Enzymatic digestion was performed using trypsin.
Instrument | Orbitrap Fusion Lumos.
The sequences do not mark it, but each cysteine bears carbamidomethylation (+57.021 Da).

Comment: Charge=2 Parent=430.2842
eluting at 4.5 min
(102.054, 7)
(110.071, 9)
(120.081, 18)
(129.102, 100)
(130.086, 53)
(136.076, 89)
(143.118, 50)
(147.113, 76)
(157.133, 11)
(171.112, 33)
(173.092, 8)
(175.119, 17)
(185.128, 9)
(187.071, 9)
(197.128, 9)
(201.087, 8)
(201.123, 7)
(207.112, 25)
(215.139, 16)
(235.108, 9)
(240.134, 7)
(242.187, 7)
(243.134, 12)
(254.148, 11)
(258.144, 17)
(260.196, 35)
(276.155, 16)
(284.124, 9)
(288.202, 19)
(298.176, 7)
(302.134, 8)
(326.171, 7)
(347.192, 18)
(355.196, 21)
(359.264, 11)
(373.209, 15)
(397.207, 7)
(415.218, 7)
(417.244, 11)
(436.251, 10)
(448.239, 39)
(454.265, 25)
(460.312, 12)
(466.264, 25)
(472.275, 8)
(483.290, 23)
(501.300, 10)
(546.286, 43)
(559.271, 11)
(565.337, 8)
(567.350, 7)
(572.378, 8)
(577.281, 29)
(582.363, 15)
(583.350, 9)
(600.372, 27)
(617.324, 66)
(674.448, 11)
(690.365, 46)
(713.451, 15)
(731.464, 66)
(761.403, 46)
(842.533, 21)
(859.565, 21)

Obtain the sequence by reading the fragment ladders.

The precursor is at m/z 430.2842, its charge is 2+, and its neutral mass is 858.554 Da.

In the y series, reading runs from the C-terminus and begins at water plus a proton (19.018):
y1 147.113: +128.095 = K
y2 260.196: +113.083 = L/I
y3 359.264: +99.068 = V
y4 460.312: +101.048 = T
y6 674.448: +214.136 = tentatively L/I + T, order unknown
y7 731.464: +57.016 = G
Delta mass, final y ion to intact peptide (MH+): 128.10 = K

b ions: N-terminus first, starting mass one proton (1.007):
b(n) 501.300: +500.293 = a gap, not read here
b(n) 600.372: +99.072 = V
b(n) 713.451: +113.079 = L/I
Last b ion to whole peptide (MH+, less water): 128.10 = K

Reading, N- to C-terminus: KG{214.136}TVLK (unresolved stretches are given as masses). L = Leu or Ile.

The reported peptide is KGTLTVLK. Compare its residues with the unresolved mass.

The gap of 214.136 is TL, calculated 214.132.
The peptide's calculated mass is 858.554 Da.

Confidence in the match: 0.99
Fragment matches:
y1-18: 129.102
y1-17: 130.086
y1: 147.113
y2-18: 242.187
y2: 260.196
y3: 359.264
int(GTLT): 373.209
y4: 460.312
b5-18: 483.290
b5: 501.300
a6: 572.378
b6-18: 582.363
b6-17: 583.350
b6: 600.372
y6: 674.448
b7: 713.451
y7: 731.464
parent: 859.565